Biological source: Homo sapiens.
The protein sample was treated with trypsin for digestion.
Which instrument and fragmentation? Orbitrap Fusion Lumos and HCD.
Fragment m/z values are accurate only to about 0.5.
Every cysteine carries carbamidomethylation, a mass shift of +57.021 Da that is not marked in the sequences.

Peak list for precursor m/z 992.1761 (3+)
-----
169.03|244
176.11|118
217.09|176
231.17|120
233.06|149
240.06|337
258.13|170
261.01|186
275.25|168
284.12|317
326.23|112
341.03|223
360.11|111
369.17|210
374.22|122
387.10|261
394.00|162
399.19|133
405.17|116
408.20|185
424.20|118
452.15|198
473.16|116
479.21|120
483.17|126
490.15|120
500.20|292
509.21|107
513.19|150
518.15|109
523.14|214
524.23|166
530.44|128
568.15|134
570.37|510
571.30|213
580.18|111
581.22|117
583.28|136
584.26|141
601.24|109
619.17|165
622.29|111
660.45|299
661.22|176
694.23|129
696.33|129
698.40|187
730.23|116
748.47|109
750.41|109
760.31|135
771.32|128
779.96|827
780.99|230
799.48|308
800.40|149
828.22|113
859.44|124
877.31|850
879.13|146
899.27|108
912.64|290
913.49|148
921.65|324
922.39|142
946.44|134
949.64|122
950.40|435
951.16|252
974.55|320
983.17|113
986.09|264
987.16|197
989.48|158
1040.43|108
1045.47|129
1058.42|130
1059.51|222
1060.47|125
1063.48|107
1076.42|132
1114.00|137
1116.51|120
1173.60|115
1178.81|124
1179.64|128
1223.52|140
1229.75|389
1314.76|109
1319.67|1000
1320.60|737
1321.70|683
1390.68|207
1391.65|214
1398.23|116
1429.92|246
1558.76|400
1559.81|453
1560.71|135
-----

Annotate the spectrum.
| m/z | ion |
|---|---|
| 275.25 | y_2 +QK |
| 374.22 | y_3 +V |
| 473.16 | y_4 +V |
| 570.37 | y_5 +P |
| 698.40 | y_6 +K |
| 799.48 | y_7 +T |
| 912.64 | y_8 +I |
| 530.44 | y_9++ +F |
| 1319.67 | y_11 +PY |
| 660.45 | y_11++ |
| 1390.68 | y_12 +A |
| 1558.76 | y_14 +PA |
| 779.96 | y_14++ |
| 921.65 | y_17++ +PGE |
| 950.40 | y_18++ +G |
| 1114.00 | y_21++ +EQA |
| 1178.81 | y_22++ +E |
| 217.09 | b_2 +TD |
| 405.17 | b_4 +TS |
| 518.15 | b_5 +L |
| 619.17 | b_6 +T |
| 877.31 | b_8 +EE |
| 1076.42 | b_10 +QA |
| 258.13 | y_2-NH3 |
| 387.10 | b_4-H2O |
| 500.20 | b_5-H2O |
| 601.24 | b_6-H2O |
| 730.23 | b_7-H2O |
| 1058.42 | b_10-H2O |
| 1116.51 | b_11-NH3 |
| 748.47 | b_7 or b_15-H2O++ |
| 1059.51 | y_9 or b_10-NH3 |
| 571.30 | y_5 M+1 |
| 800.40 | y_7 M+1 |
| 913.49 | y_8 M+1 |
| 1320.60 | y_11 M+1 |
| 1391.65 | y_12 M+1 |
| 1559.81 | y_14 M+1 |

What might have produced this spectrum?
TDTSLTEEQAGPGEPAAPYFITKPVVQK, 99%

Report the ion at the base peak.
The peak at m/z 1319.67 belongs to y_11, i.e. the last 11 residues (PYFITKPVVQK), charge 1+.

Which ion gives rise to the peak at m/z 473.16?
Peak m/z 473.16 -> y_4: the last 4 residues (VVQK), charge 1+.